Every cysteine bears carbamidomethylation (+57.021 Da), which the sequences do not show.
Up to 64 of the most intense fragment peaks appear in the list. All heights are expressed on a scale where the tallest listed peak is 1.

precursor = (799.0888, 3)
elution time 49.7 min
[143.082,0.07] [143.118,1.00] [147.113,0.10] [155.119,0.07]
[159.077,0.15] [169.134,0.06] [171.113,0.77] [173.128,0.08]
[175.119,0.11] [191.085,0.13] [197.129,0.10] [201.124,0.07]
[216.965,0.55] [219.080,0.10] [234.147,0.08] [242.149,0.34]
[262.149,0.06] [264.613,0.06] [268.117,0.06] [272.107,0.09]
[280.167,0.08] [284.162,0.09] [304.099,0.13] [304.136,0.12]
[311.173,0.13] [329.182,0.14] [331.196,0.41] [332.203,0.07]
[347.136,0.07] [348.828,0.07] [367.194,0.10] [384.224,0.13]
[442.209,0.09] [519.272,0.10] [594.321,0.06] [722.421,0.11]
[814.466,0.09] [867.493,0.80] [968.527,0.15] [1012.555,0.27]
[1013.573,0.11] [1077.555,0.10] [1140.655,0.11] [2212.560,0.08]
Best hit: GIASMSDPPTANIKPTPVVSTPSK, probability 0.99
Elemental formula: C104H175N27O35S
Calculated mass: 2394.2465 Da
Error: -0.8 ppm
Intensity explained: 70%
Backbone bonds with an ion: 12 of 23
From protein: Nucleoprotein TPR (TPR, A0AAA9T4R9)
Location: 1731-1754
Measured neutral mass: 2394.245 Da
Peak annotations:
[143.082,0.07] [?] [143.118,1.00] [a2] [147.113,0.10] [y1] [155.119,0.07] [?]
[159.077,0.15] [internal-AS] [169.134,0.06] [internal-PV-CO] [171.113,0.77] [b2] [173.128,0.08] [?]
[175.119,0.11] [?] [191.085,0.13] [internal-SM-CO] [197.129,0.10] [internal-PV] [201.124,0.07] [?]
[216.965,0.55] [?] [219.080,0.10] [internal-SM] [234.147,0.08] [y2] [242.149,0.34] [b3]
[262.149,0.06] [?] [264.613,0.06] [?] [268.117,0.06] [?] [272.107,0.09] [?]
[280.167,0.08] [?] [284.162,0.09] [?] [304.099,0.13] [?] [304.136,0.12] [?]
[311.173,0.13] [b4-H2O] [329.182,0.14] [b4] [331.196,0.41] [y3] [332.203,0.07] [?]
[347.136,0.07] [?] [348.828,0.07] [?] [367.194,0.10] [internal-PPTA] [384.224,0.13] [?]
[442.209,0.09] [b5-H2O] [519.272,0.10] [y5] [594.321,0.06] [internal-PPTANI] [722.421,0.11] [?]
[814.466,0.09] [y8] [867.493,0.80] [y17++] [968.527,0.15] [y19++] [1012.555,0.27] [y10]
[1013.573,0.11] [?] [1077.555,0.10] [y21++] [1140.655,0.11] [y11] [2212.560,0.08] [?]

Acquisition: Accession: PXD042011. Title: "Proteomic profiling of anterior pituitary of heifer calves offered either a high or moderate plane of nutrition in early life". The sample under study is from Bos taurus. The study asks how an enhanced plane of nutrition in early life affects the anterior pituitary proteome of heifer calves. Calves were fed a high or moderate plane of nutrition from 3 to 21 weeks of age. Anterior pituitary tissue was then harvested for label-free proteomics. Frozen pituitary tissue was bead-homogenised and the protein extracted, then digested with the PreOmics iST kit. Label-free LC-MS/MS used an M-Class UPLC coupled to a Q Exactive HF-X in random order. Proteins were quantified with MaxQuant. The digesting enzyme was trypsin. Dissociation method: HCD.